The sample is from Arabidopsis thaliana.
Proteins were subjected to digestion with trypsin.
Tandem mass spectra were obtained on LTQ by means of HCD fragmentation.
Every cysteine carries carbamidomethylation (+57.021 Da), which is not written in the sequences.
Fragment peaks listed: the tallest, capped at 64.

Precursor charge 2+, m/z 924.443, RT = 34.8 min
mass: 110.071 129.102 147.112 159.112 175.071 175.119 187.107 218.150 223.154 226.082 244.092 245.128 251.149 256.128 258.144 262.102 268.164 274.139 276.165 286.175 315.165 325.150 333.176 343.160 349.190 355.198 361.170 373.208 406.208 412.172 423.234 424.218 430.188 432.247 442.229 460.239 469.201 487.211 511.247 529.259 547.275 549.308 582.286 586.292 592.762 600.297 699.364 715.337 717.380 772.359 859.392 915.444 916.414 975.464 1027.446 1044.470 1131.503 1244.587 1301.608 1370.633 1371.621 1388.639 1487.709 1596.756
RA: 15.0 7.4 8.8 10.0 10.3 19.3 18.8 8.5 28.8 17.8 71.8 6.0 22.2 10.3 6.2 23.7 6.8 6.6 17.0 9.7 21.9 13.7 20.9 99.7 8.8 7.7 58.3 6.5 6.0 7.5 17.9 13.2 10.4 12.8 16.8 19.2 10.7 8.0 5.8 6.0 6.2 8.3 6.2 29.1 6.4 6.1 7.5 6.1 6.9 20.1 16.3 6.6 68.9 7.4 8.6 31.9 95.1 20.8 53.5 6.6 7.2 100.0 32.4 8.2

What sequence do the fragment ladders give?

Given a precursor m/z of 924.443 and a charge of 2+, the neutral mass equals 1846.871 Da.

y series, C-terminal residue first, counted from water plus a proton (19.018):
y1 175.119: +156.101 = R
y2 276.165: +101.046 = T
y3 423.234: +147.069 = F
y4 586.292: +163.058 = Y
y5 715.337: +129.045 = E
y6 772.359: +57.022 = G
y7 859.392: +87.033 = S
y8 916.414: +57.022 = G
y9 1044.470: +128.056 = Q
y10 1131.503: +87.033 = S
y11 1244.587: +113.084 = L/I
y12 1301.608: +57.021 = G
y13 1388.639: +87.031 = S
y14 1487.709: +99.070 = V
Last y ion to MH+: 360.17 = an open gap

b ions: N-terminus first, starting mass one proton (1.007):
b2 175.071: +174.064 = a gap consistent with S + S
b3 262.102: +87.031 = S
b4 361.170: +99.068 = V
b5 460.239: +99.069 = V
b6 547.275: +87.036 = S
b8 717.380: +170.105 = a mass that would fit A + V, or G + L/I

Partial sequence: [174.064]SVVSGLSQGSGEYFTR. L = Leu or Ile.

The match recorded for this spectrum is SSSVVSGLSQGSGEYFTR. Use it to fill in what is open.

SS accounts for the 174.064 gap (calc. 174.064).
Its calculated mass is 1846.870 Da, and the precursor gives 1846.871.

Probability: 99%
Assigned peaks: int. SV-CO (159.112), b(2) (175.071), y(1) (175.119), int. SV (187.107), b(3)-H2O (244.092), int. SSV-H2O (256.128), int. SGL (258.144), b(3) (262.102), int. SVV-H2O (268.164), int. SSV (274.139), y(2) (276.165), int. SVV (286.175), a(4) (333.176), b(4)-H2O (343.160), b(4) (361.170), int. SSVV (373.208), y(3)-NH3 (406.208), y(3) (423.234), a(5) (432.247), b(5)-H2O (442.229), b(5) (460.239), b(6)-H2O (529.259), b(6) (547.275), y(4) (586.292), b(8)-H2O (699.364), y(5) (715.337), b(8) (717.380), y(6) (772.359), y(7) (859.392), y(8) (916.414), y(9)-NH3 (1027.446), y(9) (1044.470), y(10) (1131.503), y(11) (1244.587), y(12) (1301.608), y(13)-H2O (1370.633), y(13)-NH3 (1371.621), y(13) (1388.639), y(14) (1487.709)